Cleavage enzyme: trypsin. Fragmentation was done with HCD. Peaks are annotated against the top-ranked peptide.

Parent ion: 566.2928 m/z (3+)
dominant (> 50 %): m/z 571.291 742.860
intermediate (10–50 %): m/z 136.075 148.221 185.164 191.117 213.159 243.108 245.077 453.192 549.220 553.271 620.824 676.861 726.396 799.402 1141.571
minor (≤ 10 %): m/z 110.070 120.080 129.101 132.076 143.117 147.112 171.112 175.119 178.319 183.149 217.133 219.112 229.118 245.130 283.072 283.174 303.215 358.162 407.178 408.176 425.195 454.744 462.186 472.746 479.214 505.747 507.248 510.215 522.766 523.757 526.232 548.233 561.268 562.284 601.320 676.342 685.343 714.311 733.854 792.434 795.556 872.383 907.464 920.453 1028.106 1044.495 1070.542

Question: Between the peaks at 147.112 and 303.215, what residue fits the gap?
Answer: Difference 156.103, in line with arginine (R) (residue mass 156.101).

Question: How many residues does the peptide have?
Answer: The peptide has 14 residues.

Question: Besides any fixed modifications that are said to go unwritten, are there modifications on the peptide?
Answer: The answer is no.

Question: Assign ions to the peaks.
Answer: y1 +K = 147.112, y2 +R = 303.215, y6 = 792.434, y7 +D = 907.464, y8^2+ +H = 522.766, y9 +P = 1141.571, y9^2+ = 571.291, y10^2+ +V = 620.824, y11^2+ +E = 685.343, y12^2+ +D = 742.860, y13^2+ +L = 799.402, b2 +VL = 213.159, y1-18 = 129.101, y9-18^2+ = 562.284, y11-18^2+ = 676.342, y12-18^2+ = 733.854, a2 = 185.164, internal LD = 229.118, internal DE = 245.077, internal LDE = 358.162, imm. H = 110.070, imm. F = 120.080

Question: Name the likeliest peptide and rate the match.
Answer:
1. VLDEVPHDNLFDRK (99%)

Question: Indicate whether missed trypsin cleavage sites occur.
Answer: Count: 1. Location: after R13.

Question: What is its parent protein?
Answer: Chaperonin Cpn60/TCP-1 family (Rt10032_c09g3868, A0A511KHJ6, Rhodotorula toruloides), residues 480 to 493 (shared; other genes: 3).

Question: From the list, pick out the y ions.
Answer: y1, y2, y6, y7, y8, y9, y10, y11, y12 and y13.